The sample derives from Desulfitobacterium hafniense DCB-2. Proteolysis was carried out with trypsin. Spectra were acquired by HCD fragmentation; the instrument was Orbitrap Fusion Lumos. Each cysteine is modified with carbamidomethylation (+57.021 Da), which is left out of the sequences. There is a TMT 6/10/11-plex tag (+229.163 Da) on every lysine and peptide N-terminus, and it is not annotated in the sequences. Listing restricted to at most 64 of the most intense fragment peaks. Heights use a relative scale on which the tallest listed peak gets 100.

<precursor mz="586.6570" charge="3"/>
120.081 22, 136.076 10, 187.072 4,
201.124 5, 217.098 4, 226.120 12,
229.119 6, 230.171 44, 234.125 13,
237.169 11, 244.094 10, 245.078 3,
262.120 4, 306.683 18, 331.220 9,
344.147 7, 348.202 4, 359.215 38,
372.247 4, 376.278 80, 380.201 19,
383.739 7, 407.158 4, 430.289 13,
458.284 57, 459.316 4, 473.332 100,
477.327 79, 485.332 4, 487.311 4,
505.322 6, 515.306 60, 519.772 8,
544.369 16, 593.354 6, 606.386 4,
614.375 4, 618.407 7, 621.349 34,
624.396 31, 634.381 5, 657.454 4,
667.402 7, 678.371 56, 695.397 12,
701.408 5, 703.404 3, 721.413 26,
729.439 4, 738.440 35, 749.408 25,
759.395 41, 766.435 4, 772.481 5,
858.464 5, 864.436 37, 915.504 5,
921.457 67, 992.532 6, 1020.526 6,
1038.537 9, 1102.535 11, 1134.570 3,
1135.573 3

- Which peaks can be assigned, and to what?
  376.278 is y1, 477.327 is y2, 624.396 is y3, 738.440 is y4, 359.215 is b1, 458.284 is b2, 621.349 is b3, 678.371 is b4, 749.408 is b5, 864.436 is b6, 921.457 is b7, 1020.526 is b8, 1134.570 is b9, 459.316 is y2-H2O, 606.386 is y3-H2O, 721.413 is y4-NH3, 992.532 is y7-NH3, 331.220 is a1, 430.289 is a2, 593.354 is a3, 187.072 is internal AD, 234.125 is internal NF-CO, 244.094 is internal GAD, 262.120 is internal NF, 407.158 is internal YGAD, 120.081 is F immonium, 136.076 is Y immonium, 230.171 is tag ion, 1135.573 is b9 isotope

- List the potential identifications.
  EVYGADGVNFTK (prob. 0.99)

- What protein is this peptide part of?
  Formate--tetrahydrofolate ligase 1 (fhs1, Q251P8), residues 454 to 465.